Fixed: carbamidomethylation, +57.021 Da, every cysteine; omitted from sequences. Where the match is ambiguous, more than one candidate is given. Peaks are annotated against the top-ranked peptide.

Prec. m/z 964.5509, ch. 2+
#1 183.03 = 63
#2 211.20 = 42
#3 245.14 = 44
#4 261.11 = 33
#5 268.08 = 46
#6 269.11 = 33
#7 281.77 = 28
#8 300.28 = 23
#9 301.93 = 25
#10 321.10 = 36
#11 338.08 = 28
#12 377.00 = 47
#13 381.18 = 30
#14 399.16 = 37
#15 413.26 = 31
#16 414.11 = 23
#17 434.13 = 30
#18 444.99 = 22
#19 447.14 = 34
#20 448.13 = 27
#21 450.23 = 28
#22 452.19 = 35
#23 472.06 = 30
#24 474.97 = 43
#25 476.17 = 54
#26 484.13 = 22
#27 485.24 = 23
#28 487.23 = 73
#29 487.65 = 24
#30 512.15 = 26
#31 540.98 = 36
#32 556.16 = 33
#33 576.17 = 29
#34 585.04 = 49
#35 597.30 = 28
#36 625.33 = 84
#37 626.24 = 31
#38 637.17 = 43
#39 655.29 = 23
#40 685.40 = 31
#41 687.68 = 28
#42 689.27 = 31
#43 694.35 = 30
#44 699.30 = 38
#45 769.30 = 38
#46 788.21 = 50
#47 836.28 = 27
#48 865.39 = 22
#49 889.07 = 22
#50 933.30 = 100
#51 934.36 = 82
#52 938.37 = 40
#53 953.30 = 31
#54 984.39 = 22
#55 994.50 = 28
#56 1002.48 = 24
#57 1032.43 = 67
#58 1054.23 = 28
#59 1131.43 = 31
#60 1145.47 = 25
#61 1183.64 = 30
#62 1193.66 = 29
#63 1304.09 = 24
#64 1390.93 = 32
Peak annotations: 933.30 y8 | 1032.43 y9 | 447.14 y4 | 261.11 y2 | 689.27 y6 | 576.17 y5 | 836.28 y7 | 1145.47 y10
Suggested sequence: ASIPLGLMLVPFIESVNK, 85%
Mods: none; Chemical formula: C90H150N20O24S; Precursor error: +1.0 ppm; Share of listed intensity explained: 15%; Cleavages seen: 8 of 17; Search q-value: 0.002; Taxon: Trichodesmium erythraeum; Termini: one end was not made by the enzyme; Residues whose order the peaks leave open: A1-M8, S15-V16, N17-K18

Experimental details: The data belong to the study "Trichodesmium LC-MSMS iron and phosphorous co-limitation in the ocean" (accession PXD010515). Organism(s): Trichodesmium erythraeum IMS101. Sample conditions: strain: IMS101. The peptides come from proteins digested with trypsin. Instrument = Orbitrap Fusion. Fragment m/z values are accurate only to about 0.5.